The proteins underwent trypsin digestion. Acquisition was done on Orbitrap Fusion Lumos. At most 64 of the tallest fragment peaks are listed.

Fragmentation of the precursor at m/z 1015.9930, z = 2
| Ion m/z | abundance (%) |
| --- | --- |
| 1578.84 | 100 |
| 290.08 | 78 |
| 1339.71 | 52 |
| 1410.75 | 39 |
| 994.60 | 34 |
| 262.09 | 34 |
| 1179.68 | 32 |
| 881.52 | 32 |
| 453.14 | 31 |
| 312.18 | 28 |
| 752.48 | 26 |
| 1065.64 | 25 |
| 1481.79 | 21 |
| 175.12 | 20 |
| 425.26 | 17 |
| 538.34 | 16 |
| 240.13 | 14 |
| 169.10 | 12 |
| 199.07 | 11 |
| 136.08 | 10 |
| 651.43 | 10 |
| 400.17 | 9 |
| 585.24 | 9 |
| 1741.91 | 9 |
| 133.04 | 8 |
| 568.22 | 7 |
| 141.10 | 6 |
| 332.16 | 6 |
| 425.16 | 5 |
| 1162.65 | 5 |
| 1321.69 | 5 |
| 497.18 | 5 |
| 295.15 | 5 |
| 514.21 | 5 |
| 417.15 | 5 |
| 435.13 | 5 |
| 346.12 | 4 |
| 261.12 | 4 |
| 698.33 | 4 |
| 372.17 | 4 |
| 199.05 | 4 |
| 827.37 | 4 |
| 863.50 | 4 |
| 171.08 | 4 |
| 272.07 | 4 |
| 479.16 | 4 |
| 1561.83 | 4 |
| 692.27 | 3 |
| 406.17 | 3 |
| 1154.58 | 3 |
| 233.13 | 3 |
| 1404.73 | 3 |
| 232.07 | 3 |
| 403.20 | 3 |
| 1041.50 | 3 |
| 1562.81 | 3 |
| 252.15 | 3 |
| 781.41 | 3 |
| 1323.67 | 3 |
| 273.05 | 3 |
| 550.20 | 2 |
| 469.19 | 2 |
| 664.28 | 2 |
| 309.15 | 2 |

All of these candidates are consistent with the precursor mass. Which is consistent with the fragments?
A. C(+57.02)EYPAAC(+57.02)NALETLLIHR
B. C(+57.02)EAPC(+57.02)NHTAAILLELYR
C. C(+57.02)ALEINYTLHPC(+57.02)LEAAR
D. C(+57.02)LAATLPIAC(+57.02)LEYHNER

Which one? A, C(+57.02)EYPAAC(+57.02)NALETLLIHR.

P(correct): 99%
Matched peaks: 1578.84 is y14+, 290.08 is b2+, 1339.71 is y11+, 1410.75 is y12+, 994.60 is y8+, 262.09 is a2+, 1179.68 is y10+, 881.52 is y7+, 453.14 is b3+, 312.18 is y2+, 752.48 is y6+, 1065.64 is y9+, 1481.79 is y13+, 175.12 is y1+, 425.26 is y3+, 538.34 is y4+, 240.13 is internal PAA, 169.10 is internal PA, 136.08 is immonium Y, 651.43 is y5+, 400.17 is internal PAAC(+57.02), 585.24 is internal PAAC(+57.02)NA, 1741.91 is y15+, 133.04 is a1+, 141.10 is internal PA-CO, 332.16 is internal YPA, 1162.65 is y10-NH3+, 295.15 is y2-NH3+, 514.21 is internal PAAC(+57.02)N, 417.15 is internal AAC(+57.02)N, 435.13 is b3-H2O+, 346.12 is internal AC(+57.02)N, 261.12 is internal YP, 863.50 is y7-H2O+, 272.07 is b2-H2O+, 692.27 is b6+, 233.13 is internal YP-CO, 232.07 is internal AC(+57.02), 403.20 is internal YPAA, 781.41 is y14-NH3++, 550.20 is b4+, 664.28 is a6+